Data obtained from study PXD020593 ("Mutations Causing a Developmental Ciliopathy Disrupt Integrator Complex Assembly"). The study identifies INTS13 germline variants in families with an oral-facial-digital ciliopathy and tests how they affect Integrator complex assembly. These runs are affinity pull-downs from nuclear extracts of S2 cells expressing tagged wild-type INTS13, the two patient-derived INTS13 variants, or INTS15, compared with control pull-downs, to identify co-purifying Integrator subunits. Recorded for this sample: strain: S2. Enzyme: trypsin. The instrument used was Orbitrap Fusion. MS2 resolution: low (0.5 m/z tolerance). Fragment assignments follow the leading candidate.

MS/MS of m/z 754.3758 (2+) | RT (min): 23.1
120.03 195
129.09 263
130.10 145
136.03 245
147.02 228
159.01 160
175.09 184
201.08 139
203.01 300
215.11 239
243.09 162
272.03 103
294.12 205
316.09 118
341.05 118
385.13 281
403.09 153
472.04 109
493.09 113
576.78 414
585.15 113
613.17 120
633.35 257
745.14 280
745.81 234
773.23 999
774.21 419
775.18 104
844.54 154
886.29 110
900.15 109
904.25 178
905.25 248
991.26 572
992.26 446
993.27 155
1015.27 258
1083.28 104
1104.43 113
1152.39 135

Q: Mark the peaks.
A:
147.02 → y1 +K
294.12 → y2 +F
886.29 → y7
1015.27 → y8 +E
1152.39 → y9 +H
576.78 → y9²⁺
633.35 → y10²⁺ +L
243.09 → b2 +EI
493.09 → b4 +LH
900.15 → b7 +EDY
129.09 → y1-H2O
1083.28 → b9-H2O
215.11 → a2
745.14 → prec-H2O²⁺
120.03 → imm(F)
136.03 → imm(Y)

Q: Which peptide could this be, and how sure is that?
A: EILHEDYSNLFK (almost certain)

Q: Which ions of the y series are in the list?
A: y1, y2, y7, y8, y9 and y10.

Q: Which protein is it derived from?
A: Wee1-like protein kinase (Wee1, P54350, Drosophila melanogaster), residues 435 to 446.

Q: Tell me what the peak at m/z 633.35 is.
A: The peak at m/z 633.35 belongs to y10²⁺, i.e. the last 10 residues (LHEDYSNLFK), charge 2+.

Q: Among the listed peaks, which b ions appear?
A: b2, b4 and b7.